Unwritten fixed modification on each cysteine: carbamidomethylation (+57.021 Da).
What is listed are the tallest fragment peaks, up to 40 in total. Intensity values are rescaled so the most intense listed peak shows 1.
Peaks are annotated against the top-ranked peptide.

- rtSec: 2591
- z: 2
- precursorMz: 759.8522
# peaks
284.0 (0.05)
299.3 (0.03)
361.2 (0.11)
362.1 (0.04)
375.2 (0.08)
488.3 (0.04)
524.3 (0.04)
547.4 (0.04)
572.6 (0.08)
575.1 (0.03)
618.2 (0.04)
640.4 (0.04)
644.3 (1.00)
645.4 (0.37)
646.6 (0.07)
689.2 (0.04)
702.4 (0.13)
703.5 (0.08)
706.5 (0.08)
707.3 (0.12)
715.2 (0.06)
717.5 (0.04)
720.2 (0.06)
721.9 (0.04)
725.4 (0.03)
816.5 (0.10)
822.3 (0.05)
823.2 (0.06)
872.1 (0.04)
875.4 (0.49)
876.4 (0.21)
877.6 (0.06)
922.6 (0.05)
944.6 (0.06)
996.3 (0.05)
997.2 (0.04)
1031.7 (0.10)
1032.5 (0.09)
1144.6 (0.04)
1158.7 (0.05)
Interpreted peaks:
ion	m/z
y2	361.2
y5	644.3
y7	816.5
y9	1031.7
y10	1144.6
y10++	572.6
y12++	702.4
b3	375.2
b4	488.3
b8	875.4
b11	1158.7
y2 isotope	362.1
y5 isotope	645.4
b8 isotope	876.4
Candidate sequences:
1. DCVLSKGDPGEWR [99%]
Mods: only the fixed ones
Formula: C64H99N19O22S
Calculated monoisotopic mass: 1517.6933 Da
Error: -2.3 ppm
Explained intensity: 67%
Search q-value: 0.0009

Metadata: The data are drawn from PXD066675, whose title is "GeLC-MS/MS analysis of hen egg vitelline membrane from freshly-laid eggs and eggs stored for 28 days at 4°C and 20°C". Sample organism: Gallus gallus. Conditions of this sample: strain: Lohmann Tradition laying hens; material: egg vitelline membrane; time: 0 days (freshly laid); treatment: none (freshly laid). Protease: trypsin. Acquisition instrument: LTQ Orbitrap Velos. Fragment m/z values are accurate only to about 0.5.